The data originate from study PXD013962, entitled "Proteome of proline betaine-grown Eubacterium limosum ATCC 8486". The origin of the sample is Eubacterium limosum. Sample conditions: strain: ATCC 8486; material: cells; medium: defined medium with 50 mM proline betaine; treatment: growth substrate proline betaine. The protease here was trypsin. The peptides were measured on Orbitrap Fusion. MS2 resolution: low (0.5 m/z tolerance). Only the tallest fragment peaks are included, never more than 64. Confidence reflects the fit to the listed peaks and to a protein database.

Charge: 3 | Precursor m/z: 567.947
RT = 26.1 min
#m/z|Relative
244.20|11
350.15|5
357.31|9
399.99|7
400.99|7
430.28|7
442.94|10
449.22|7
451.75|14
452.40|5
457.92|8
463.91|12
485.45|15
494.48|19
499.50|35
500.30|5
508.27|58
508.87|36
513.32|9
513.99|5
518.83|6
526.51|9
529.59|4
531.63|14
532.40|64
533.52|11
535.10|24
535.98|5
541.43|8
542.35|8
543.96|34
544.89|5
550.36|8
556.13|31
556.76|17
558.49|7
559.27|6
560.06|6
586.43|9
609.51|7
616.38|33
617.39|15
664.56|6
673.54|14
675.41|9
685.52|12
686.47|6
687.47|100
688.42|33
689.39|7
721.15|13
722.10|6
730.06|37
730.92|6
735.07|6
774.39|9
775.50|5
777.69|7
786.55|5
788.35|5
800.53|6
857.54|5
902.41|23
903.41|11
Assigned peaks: 244.20 -> y2, 357.31 -> y3, 485.45 -> y4, 616.38 -> y5, 687.47 -> y6, 800.53 -> y7, 457.92 -> y8(2+), 788.35 -> b7, 902.41 -> b8, 451.75 -> b8(2+), 609.51 -> b11(2+), 673.54 -> b12(2+), 730.06 -> b13(2+), 442.94 -> b8-H2O(2+), 721.15 -> b13-H2O(2+), 499.50 -> b9-H2O(2+) or y9-H2O(2+), 508.27 -> b9(2+) or y9(2+), 543.96 -> b10(2+) or y10(2+), 617.39 -> y5+i, 688.42 -> y6+i, 903.41 -> b8+i
Top hit: EHGEYATNIAMQLPK, near certain, 99%
Elemental formula: C74H116N20O24S; Matched intensity: 52%; Bond coverage: 7 of 14; Protein match: Arginine--tRNA ligase (argS, A0ABT5USR9); Observed mass: 1700.819 Da